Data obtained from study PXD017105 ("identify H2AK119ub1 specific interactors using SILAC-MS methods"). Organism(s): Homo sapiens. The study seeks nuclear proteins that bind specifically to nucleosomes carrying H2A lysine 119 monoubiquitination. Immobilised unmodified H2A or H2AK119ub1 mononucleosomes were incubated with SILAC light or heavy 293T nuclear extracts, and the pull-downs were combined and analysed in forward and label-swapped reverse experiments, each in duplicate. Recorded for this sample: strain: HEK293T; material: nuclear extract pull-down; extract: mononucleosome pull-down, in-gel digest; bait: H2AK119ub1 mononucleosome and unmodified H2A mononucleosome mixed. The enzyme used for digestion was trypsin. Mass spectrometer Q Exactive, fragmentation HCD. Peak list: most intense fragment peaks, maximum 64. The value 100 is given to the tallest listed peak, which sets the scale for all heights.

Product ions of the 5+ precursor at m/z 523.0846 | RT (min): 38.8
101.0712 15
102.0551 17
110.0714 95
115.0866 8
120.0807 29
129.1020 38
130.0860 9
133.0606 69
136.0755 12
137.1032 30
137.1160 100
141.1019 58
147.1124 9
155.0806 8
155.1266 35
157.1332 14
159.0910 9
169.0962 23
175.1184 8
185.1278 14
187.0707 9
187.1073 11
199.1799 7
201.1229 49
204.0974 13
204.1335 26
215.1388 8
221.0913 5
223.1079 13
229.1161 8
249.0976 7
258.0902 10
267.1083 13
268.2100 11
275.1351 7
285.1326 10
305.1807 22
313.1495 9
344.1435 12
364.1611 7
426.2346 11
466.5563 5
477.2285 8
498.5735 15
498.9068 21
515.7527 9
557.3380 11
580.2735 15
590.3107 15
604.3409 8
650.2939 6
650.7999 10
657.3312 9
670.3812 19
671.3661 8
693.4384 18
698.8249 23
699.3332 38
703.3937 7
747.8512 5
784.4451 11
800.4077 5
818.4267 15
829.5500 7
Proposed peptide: K(+8.01)QALAEHEDELPEHFK(+8.01)PSQLIK(+8.01) - 0.90
Formula: C98[13C]18H183N25[15N]6O36; Mass error: -0.1 ppm; Bonds covered: 8 of 21; Protein: Lysine-specific demethylase PHF2 (PHF2, O75151); Protein positions: 412-433; Taxon: Homo sapiens; Precursor neutral mass: 2610.387 Da
Annotation: 101.07 [immonium Q], 102.06 [immonium E], 110.07 [immonium H], 120.08 [immonium F], 137.12 [y1-H2O], 155.13 [y1], 268.21 [y2], 313.15 [int. PSQ], 364.16 [int. PEH], 426.23 [int. PSQL], 515.75 [b9²⁺], 557.34 [y9²⁺], 580.27 [b10²⁺], 670.38 [y11²⁺], 693.44 [y6], 829.55 [y7]